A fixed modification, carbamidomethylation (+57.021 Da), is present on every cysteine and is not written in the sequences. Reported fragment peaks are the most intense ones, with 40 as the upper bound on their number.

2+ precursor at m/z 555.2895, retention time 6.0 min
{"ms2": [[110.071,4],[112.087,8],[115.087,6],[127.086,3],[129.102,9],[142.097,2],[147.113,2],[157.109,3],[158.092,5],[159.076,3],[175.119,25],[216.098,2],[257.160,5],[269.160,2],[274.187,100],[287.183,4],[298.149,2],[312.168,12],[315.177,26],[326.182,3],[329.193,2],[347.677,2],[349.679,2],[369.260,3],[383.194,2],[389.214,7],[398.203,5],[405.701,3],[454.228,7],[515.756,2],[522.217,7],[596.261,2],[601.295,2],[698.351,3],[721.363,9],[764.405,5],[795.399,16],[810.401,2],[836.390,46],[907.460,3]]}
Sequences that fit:
1) GTRPPPDDVR (prob. 99%)
Modifications: none | Elemental formula: C46H76N16O16 | Bond coverage: 7 of 9 | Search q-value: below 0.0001 | Source protein: Uncharacterized protein (CHLRE_12g511750v5, A8IKV8) | Precursor neutral mass: 1108.564 Da | Order not fixed by the main ion series: G1-T2, P6-D7
Fragment annotation:
m/z 274.187: y2
m/z 836.390: b8
m/z 315.177: b3
m/z 175.119: y1
m/z 795.399: y7
m/z 721.363: b7
m/z 112.087: imm R-NH3
m/z 389.214: y3
m/z 522.217: internal-PPPDD
m/z 398.203: y7²⁺
m/z 257.160: y2-NH3
m/z 158.092: y1-NH3
m/z 287.183: a3
m/z 698.351: y6
m/z 157.109: y1-H2O
m/z 159.076: b2
m/z 298.149: b3-NH3
m/z 601.295: y5
m/z 349.679: y6²⁺

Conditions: Source species: Chlamydomonas reinhardtii. The study asks how different transition zone proteins control the protein composition of cilia in Chlamydomonas reinhardtii. Cilia were isolated from wild type and three transition zone mutants (tctn1, cep290, nphp4) and profiled by label-free proteomics. Sample details: strain: 21gr (CC-1690, mt+); genotype: wild type; material: cilia. The peptides result from digestion with trypsin. The spectra come from Q Exactive HF, and fragmentation was by HCD.